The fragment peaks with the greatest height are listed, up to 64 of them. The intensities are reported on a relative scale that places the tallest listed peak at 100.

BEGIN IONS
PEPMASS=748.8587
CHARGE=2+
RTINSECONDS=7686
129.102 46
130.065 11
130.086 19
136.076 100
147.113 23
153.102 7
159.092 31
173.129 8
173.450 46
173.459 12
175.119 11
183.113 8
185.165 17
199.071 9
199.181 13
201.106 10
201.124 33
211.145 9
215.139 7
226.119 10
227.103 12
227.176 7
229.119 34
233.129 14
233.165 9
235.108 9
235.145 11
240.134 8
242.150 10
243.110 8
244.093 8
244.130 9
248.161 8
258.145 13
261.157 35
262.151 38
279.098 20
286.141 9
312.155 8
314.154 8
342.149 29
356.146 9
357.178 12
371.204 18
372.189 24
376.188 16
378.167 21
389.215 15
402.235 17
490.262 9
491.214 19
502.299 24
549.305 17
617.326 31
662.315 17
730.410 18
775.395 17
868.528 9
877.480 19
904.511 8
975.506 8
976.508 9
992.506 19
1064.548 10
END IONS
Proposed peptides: {"C[+39.9949]VVYDFLDIQNK": "fair"}
Observed mass: 1495.703 Da
Assigned peaks:
- y1+, 147.113
- y2+, 261.157
- y3+, 389.215
- y4+, 502.299
- y5+, 617.326
- y6+, 730.410
- y7+, 877.480
- y8+, 992.506
- b3+, 342.149
- y1-H2O+, 129.102
- y1-NH3+, 130.086
- y2-NH3+, 244.130
- y3-H2O+, 371.204
- y3-NH3+, 372.189
- a3+, 314.154
- DIQ internal, 357.178
- DFL internal, 376.188
- VYD internal, 378.167
- DFLD internal, 491.214
- immonium Y, 136.076

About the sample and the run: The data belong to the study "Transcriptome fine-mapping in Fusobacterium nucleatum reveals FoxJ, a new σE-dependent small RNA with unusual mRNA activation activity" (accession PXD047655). Taxon: Fusobacterium nucleatum subsp. nucleatum ATCC 23726. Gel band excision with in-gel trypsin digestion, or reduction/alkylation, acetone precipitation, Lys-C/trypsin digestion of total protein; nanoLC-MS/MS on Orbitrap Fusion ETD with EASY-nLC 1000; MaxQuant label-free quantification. Experimental condition: strain: ATCC 23726; material: cells; genome: NZ_CP028109.1. The peptides result from digestion with trypsin. Fragment spectra were generated by HCD and measured on Orbitrap Fusion.